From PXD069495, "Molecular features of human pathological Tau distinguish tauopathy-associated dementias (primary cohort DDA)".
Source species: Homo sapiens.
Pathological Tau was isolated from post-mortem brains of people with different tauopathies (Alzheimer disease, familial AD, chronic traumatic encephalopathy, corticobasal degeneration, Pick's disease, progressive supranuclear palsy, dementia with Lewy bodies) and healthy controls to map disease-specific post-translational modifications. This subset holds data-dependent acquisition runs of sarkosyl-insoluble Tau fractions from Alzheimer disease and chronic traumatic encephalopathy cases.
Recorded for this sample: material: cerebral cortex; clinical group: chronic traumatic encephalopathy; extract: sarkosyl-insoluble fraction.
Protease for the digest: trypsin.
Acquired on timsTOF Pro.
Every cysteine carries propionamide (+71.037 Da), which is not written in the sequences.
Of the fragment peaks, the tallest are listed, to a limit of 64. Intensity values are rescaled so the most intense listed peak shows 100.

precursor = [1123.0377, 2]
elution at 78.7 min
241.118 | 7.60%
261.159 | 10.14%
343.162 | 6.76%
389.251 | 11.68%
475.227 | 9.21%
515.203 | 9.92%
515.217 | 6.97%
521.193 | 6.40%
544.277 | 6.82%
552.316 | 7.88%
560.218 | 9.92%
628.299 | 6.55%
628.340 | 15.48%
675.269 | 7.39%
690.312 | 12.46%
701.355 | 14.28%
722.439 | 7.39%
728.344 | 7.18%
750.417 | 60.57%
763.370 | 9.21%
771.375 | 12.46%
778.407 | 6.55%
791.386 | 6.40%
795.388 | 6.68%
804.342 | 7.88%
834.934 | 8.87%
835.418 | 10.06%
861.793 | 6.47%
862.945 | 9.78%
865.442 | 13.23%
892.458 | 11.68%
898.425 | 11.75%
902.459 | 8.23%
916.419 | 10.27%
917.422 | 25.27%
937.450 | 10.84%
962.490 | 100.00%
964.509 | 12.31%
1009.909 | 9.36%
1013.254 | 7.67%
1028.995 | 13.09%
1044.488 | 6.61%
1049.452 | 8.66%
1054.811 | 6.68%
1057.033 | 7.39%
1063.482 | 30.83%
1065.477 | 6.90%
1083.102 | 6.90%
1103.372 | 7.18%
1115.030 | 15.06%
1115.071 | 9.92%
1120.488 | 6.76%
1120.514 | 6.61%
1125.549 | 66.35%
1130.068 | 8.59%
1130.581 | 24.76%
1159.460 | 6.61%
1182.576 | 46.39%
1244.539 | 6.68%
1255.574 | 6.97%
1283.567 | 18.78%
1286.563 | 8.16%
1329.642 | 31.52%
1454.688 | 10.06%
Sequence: TSCTGGPQLFGYPDPTYLTR - secure, 99%
Calculated mass: 2244.0521 Da
Precursor mass error: +3.9 ppm
Explained intensity: 53%
Backbone bonds with an ion: 11 of 19
Protein match: Probable E3 ubiquitin-protein ligase DTX3 (DTX3, Q8N9I9)
Taxon: Homo sapiens
Observed mass: 2244.061 Da
Residues whose order the peaks leave open: T1-S2, C3-G5, G6-P7, Q8-L9, P15-T16, L18-R20
What each peak is:
  261.16 int LF
  389.25 y3
  521.19 b5
  552.32 y4
  560.22 b6-H2O
  675.27 b7
  750.42 y6
  862.95 y15(2+)
  865.44 y7
  898.43 b9-H2O
  916.42 b9
  962.49 y8
  1029.00 y18(2+)
  1063.48 b10
  1120.51 b11
  1125.55 y9
  1182.58 y10
  1255.57 a12
  1283.57 b12
  1329.64 y11